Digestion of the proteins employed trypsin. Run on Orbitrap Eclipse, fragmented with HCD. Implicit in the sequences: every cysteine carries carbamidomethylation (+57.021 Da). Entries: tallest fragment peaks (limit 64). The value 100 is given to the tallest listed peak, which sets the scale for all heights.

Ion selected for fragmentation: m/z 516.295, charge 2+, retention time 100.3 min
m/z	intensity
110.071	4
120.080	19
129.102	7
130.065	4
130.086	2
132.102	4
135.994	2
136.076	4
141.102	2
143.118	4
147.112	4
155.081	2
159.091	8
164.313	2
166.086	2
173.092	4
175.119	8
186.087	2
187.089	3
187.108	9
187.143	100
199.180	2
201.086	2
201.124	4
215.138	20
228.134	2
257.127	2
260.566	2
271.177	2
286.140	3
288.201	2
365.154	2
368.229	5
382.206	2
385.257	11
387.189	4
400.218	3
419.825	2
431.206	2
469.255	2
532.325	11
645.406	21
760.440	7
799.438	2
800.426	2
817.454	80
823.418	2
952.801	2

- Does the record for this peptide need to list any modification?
  No modification to report.

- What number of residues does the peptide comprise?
  The peptide has 9 residues.

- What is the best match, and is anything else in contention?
  TLGDLFPLR (almost certain, 99%)

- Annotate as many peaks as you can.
  a2 (187.143); y7 (817.454); y5 (645.406); b2 (215.138); Imm-F (120.080); y4 (532.325); y3 (385.257); y1 (175.119); y6 (760.440); y3-NH3 (368.229); b4 (387.189); internal LGD (286.140); y7-NH3 (800.426); y2 (288.201); y7-H2O (799.438); y2-NH3 (271.177)

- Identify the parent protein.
  5'-3' exoribonuclease 1 (Xrn1, G3GSY8), residues 848 to 856.